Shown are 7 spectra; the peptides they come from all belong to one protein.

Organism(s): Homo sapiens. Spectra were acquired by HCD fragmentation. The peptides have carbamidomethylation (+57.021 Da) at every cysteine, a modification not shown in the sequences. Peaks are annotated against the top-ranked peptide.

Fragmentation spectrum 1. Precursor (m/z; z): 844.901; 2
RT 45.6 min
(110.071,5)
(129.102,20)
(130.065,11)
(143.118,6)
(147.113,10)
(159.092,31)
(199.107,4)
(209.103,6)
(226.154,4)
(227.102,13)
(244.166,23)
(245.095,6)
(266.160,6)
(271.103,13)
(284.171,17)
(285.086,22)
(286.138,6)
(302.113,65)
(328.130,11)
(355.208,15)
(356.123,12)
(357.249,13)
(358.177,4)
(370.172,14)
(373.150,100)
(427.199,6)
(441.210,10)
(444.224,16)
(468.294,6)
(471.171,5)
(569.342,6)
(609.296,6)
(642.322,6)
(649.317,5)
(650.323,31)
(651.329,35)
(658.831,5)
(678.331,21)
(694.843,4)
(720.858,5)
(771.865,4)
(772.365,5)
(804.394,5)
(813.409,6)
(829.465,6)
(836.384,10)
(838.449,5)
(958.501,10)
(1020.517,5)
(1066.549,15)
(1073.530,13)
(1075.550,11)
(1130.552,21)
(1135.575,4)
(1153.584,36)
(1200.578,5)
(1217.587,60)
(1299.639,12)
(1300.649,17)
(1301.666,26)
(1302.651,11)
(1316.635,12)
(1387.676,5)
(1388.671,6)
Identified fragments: 147.113 is y1, 284.171 is y2, 355.208 is y3, 468.294 is y4, 569.342 is y5, 829.465 is y7, 958.501 is y8, 1073.530 is y9, 1130.552 is y10, 1217.587 is y11, 609.296 is y11++, 1316.635 is y12, 658.831 is y12++, 1387.676 is y13, 302.113 is b2, 373.150 is b3, 129.102 is y1-H2O, 266.160 is y2-H2O, 1066.549 is y10-CH4SO, 1153.584 is y11-CH4SO, 1299.639 is y12-NH3, 650.323 is y12-NH3++, 836.384 is prec-NH3++, 209.103 is int. AH, 286.138 is int. DAV, 110.071 is immonium H, 159.092 is immonium W, 1300.649 is y12-NH3 M+1, 1388.671 is y13 M+1
Match: WDAVSGDELM[Oxidation]TLAHK
Certainty: high, 99%

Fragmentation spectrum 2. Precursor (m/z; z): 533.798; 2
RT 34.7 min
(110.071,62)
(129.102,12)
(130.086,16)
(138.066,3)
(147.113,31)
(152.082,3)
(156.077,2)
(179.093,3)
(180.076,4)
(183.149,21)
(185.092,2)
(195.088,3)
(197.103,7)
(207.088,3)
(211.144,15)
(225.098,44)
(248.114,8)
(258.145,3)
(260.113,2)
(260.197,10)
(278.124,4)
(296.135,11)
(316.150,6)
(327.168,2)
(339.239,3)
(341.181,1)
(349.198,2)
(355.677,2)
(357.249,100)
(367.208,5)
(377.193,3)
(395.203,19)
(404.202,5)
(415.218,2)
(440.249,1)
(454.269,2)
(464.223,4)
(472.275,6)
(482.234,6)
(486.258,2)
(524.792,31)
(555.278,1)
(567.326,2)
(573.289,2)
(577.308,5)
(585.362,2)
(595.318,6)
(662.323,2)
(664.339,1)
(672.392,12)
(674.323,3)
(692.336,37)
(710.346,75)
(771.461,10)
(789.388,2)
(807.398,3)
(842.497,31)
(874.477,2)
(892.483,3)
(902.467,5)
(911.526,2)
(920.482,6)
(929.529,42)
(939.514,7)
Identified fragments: 147.113 is y1, 260.197 is y2, 357.249 is y3, 472.275 is y4, 585.362 is y5, 672.392 is y6, 771.461 is y7, 842.497 is y8, 929.529 is y9, 225.098 is b2, 296.135 is b3, 395.203 is b4, 482.234 is b5, 595.318 is b6, 710.346 is b7, 355.677 is b7++, 807.398 is b8, 404.202 is b8++, 920.482 is b9, 129.102 is y1-H2O, 130.086 is y1-NH3, 339.239 is y3-H2O, 454.269 is y4-H2O, 911.526 is y9-H2O, 207.088 is b2-H2O, 278.124 is b3-H2O, 377.193 is b4-H2O, 464.223 is b5-H2O, 577.308 is b6-H2O, 692.336 is b7-H2O, 789.388 is b8-H2O, 902.467 is b9-H2O, 197.103 is a2, 367.208 is a4, 567.326 is a6, 892.483 is a9, 524.792 is prec-H2O++, 183.149 is int. PI-CO, 211.144 is int. PI, 258.145 is int. SAV, 316.150 is int. SLD, 415.218 is int. VSLD, 110.071 is immonium H
Match: HSAVSLDPIK
Certainty: high, 99%

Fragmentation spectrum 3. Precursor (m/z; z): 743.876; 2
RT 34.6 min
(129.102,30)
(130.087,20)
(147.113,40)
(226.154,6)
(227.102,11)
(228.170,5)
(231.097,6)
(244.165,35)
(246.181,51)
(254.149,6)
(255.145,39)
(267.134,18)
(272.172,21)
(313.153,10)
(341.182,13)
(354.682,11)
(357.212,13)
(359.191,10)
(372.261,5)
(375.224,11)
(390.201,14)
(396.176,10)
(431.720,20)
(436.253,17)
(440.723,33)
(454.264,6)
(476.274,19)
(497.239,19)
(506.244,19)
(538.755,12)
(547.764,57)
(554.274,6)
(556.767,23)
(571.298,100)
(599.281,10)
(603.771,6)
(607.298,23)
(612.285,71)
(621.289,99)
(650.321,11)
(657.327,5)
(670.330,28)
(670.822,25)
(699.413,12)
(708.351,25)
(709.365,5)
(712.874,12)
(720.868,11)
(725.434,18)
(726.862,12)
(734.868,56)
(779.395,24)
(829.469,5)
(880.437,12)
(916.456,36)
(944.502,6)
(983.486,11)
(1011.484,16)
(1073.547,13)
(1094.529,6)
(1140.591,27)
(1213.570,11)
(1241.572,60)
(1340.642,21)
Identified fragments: 147.113 is y1, 246.181 is y2, 375.224 is y3, 476.274 is y4, 354.682 is y6++, 916.456 is y8, 571.298 is b4, 708.351 is b5, 779.395 is b6, 390.201 is b6++, 880.437 is b7, 440.723 is b7++, 1011.484 is b8, 506.244 is b8++, 556.767 is b9++, 1241.572 is b10, 621.289 is b10++, 1340.642 is b11, 670.822 is b11++, 129.102 is y1-H2O, 130.087 is y1-NH3, 228.170 is y2-H2O, 357.212 is y3-H2O, 554.274 is b4-NH3, 431.720 is b7-H2O++, 497.239 is b8-H2O++, 1094.529 is b9-H2O, 547.764 is b9-H2O++, 612.285 is b10-H2O++, 983.486 is a8, 1213.570 is a10, 734.868 is prec-H2O++, 231.097 is int. TE
Match: RLWDHATMTEVK
Certainty: high, 99%

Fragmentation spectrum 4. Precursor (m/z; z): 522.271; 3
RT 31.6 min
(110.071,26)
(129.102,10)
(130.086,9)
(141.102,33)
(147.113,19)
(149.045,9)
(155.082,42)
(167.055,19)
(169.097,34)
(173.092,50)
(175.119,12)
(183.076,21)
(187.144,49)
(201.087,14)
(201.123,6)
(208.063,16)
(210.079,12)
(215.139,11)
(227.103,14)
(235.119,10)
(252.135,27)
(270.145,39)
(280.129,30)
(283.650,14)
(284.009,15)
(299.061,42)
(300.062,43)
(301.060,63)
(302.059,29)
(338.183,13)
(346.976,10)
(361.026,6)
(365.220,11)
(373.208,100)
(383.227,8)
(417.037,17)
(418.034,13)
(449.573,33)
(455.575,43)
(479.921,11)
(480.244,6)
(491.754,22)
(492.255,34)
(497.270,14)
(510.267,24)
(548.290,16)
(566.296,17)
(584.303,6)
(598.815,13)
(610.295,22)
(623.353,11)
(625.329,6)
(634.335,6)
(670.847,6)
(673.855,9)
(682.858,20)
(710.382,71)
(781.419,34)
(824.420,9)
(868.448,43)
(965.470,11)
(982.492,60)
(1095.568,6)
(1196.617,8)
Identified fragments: 147.113 is y1, 373.208 is y3, 510.267 is y4, 623.353 is y5, 710.382 is y6, 781.419 is y7, 868.448 is y8, 982.492 is y9, 491.754 is y9++, 1095.568 is y10, 548.290 is y10++, 1196.617 is y11, 598.815 is y11++, 634.335 is y12++, 682.858 is y13++, 455.575 is y13+++, 201.087 is b2, 129.102 is y1-H2O, 130.086 is y1-NH3, 492.255 is y4-H2O, 965.470 is y9-NH3, 625.329 is y12-H2O++, 673.855 is y13-H2O++, 183.076 is b2-H2O, 280.129 is b3-H2O, 173.092 is a2, 270.145 is a3, 141.102 is int. AP-CO, 169.097 is int. AP, 187.144 is int. TI-CO, 201.123 is int. SL, 215.139 is int. TI, 227.103 is int. PE, 235.119 is int. HP, 338.183 is int. SLH, 383.227 is int. PATI, 497.270 is int. PATIN, 584.303 is int. PATINS, 110.071 is immonium H
Match: EAPATINSASLHPEK
Certainty: high, 99%

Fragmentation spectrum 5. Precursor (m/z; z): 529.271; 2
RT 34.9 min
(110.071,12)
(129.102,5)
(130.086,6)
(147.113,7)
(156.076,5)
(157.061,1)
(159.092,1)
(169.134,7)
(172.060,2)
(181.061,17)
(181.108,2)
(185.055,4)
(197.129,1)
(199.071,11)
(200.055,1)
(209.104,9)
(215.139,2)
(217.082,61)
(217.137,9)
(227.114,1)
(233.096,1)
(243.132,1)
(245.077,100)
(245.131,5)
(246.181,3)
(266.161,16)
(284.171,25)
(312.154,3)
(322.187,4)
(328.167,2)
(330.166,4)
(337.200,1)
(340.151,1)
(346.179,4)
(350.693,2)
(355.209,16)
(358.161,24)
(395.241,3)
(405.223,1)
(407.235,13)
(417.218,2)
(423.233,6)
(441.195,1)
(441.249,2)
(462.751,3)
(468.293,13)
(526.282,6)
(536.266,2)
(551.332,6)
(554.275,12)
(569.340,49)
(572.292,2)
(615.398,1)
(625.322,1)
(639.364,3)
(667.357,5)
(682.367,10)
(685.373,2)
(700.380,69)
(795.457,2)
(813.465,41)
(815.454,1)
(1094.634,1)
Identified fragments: 147.113 is y1, 284.171 is y2, 355.209 is y3, 468.293 is y4, 569.340 is y5, 700.380 is y6, 350.693 is y6++, 813.465 is y7, 407.235 is y7++, 245.077 is b2, 358.161 is b3, 129.102 is y1-H2O, 130.086 is y1-NH3, 266.161 is y2-H2O, 337.200 is y3-H2O, 551.332 is y5-H2O, 682.367 is y6-H2O, 795.457 is y7-H2O, 462.751 is y8-H2O++, 340.151 is b3-H2O, 217.082 is a2, 330.166 is a3, 181.108 is int. AH-CO, 197.129 is int. TL-H2O, 209.104 is int. AH, 215.139 is int. TL, 217.137 is int. LM-CO, 233.096 is int. MT, 243.132 is int. EL, 245.131 is int. LM, 322.187 is int. LAH, 328.167 is int. LMT-H2O, 346.179 is int. LMT, 417.218 is int. MTLA, 423.233 is int. TLAH, 110.071 is immonium H
Match: DELMTLAHK
Certainty: high, 99%

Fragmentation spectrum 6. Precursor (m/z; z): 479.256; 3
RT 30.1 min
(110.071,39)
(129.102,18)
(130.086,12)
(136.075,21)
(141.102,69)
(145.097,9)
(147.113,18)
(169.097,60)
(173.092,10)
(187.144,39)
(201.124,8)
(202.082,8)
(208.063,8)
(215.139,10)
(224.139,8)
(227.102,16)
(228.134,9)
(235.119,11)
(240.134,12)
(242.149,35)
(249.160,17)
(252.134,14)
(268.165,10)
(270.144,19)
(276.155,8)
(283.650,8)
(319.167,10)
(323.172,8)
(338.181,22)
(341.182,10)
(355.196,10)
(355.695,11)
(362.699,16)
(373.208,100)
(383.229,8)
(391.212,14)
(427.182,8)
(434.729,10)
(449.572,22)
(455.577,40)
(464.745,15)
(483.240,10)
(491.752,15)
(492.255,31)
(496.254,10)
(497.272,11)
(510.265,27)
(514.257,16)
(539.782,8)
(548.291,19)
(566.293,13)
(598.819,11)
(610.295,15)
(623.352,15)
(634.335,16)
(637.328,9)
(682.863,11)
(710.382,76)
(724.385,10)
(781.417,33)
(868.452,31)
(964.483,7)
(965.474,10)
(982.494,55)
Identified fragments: 147.113 is y1, 276.155 is y2, 373.208 is y3, 510.265 is y4, 623.352 is y5, 710.382 is y6, 355.695 is y6++, 781.417 is y7, 391.212 is y7++, 868.452 is y8, 434.729 is y8++, 982.494 is y9, 491.752 is y9++, 548.291 is y10++, 598.819 is y11++, 634.335 is y12++, 682.863 is y13++, 455.577 is y13+++, 169.097 is b2, 240.134 is b3, 341.182 is b4, 129.102 is y1-H2O, 130.086 is y1-NH3, 355.196 is y3-H2O, 492.255 is y4-H2O, 964.483 is y9-H2O, 965.474 is y9-NH3, 483.240 is y9-NH3++, 539.782 is y10-NH3++, 323.172 is b4-H2O, 637.328 is b7-H2O, 141.102 is a2, 145.097 is int. AT-CO, 173.092 is int. AT, 187.144 is int. TI-CO, 201.124 is int. SL, 202.082 is int. NS, 215.139 is int. TI, 227.102 is int. PE, 228.134 is int. IN, 235.119 is int. HP, 252.134 is int. PAT-H2O, 270.144 is int. PAT, 338.181 is int. SLH, 383.229 is int. PATI, 497.272 is int. PATIN, 110.071 is immonium H
Match: APATINSASLHPEK
Certainty: high, 99%

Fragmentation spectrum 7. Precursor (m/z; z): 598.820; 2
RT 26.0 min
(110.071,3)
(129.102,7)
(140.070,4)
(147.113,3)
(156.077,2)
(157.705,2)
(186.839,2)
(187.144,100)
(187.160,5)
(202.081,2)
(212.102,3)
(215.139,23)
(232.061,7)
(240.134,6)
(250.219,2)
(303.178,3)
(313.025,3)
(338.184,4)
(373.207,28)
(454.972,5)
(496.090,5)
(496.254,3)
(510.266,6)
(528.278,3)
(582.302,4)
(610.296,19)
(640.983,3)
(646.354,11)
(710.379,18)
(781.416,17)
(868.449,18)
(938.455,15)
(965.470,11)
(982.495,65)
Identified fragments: 147.113 is y1, 373.207 is y3, 510.266 is y4, 710.379 is y6, 781.416 is y7, 868.449 is y8, 982.495 is y9, 215.139 is b2, 129.102 is y1-H2O, 303.178 is y5-H2O++, 965.470 is y9-NH3, 187.144 is a2, 202.081 is int. NS, 338.184 is int. SLH, 110.071 is immonium H
Match: TINSASLHPEK
Certainty: fairly high, 90%

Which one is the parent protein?
Serine-threonine kinase receptor-associated protein (STRAP, Q9Y3F4).

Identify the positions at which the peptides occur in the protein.
WDAVSGDELMTLAHK (86-100), DELMTLAHK (92-100), RLWDHATMTEVK (167-178), HSAVSLDPIK (209-218), EAPATINSASLHPEK (221-235), APATINSASLHPEK (222-235), TINSASLHPEK (225-235).

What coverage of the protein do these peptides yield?
Together they cover 52 out of 350 residues (15%).